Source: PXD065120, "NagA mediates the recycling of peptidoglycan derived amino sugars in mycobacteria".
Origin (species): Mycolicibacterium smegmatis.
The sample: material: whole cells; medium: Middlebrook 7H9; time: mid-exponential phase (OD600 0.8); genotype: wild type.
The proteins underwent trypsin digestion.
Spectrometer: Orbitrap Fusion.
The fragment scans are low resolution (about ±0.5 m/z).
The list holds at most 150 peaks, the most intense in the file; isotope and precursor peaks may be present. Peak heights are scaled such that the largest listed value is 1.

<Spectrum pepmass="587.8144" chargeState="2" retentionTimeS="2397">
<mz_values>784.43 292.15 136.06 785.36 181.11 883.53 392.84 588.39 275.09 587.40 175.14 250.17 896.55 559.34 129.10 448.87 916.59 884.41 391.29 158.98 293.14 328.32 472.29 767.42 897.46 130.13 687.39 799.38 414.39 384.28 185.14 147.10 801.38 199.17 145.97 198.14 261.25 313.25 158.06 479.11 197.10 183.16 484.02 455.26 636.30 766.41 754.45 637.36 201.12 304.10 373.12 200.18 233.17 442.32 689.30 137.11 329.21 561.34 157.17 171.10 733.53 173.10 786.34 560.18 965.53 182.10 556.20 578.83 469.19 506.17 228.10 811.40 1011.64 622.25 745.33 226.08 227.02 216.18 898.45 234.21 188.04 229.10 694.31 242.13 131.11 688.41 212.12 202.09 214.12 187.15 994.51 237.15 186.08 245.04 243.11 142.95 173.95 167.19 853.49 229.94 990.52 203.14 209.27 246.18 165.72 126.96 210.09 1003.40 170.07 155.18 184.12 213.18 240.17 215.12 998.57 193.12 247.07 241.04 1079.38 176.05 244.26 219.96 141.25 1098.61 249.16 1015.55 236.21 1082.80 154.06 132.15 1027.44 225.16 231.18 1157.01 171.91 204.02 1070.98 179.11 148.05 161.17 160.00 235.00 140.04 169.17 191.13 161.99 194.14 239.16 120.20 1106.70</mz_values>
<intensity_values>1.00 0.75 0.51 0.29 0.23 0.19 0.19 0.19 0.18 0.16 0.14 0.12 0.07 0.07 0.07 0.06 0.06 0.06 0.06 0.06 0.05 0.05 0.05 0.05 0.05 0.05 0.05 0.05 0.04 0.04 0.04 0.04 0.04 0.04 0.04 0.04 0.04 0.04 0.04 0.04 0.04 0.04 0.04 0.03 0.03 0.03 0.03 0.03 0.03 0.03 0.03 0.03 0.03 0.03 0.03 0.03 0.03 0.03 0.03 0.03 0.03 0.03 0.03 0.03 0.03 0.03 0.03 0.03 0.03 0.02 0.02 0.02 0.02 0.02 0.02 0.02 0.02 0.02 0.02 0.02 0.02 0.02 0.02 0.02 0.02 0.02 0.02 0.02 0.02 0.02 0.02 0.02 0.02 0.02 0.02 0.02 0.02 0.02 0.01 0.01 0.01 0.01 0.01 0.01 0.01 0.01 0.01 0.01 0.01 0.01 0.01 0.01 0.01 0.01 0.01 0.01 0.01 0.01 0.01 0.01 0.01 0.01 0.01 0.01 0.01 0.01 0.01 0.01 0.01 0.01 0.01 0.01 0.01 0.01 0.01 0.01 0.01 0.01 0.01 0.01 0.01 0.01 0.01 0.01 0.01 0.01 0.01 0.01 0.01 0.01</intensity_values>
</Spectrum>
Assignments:
  175.14 y1+ +R
  472.29 y4+ +PSL
  559.34 y5+ +S
  687.39 y6+ +Q
  784.43 y7+ +P
  392.84 y7++
  883.53 y8+ +V
  1011.64 y9+ +Q
  292.15 b2+ +YQ
  391.29 b3+ +V
  157.17 y1-H2O+
  158.06 y1-NH3+
  455.26 y4-NH3+
  766.41 y7-H2O+
  767.42 y7-NH3+
  275.09 b2-NH3+
  373.12 b3-H2O+
  560.18 y5+ isotope
  688.41 y6+ isotope
  785.36 y7+ isotope
  884.41 y8+ isotope
Best hit: YQVPQSPSLR
Conf.: 99%
Other possibilities: none close
Elemental formula: C52H83N15O16
Precursor error: +0.0 ppm
Bonds covered: 7 of 9
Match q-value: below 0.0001
Source protein: Acyl-CoA synthase (fadD28, Q2M5K3)
Location: 367-376
Residues the ladder does not order: P7-L9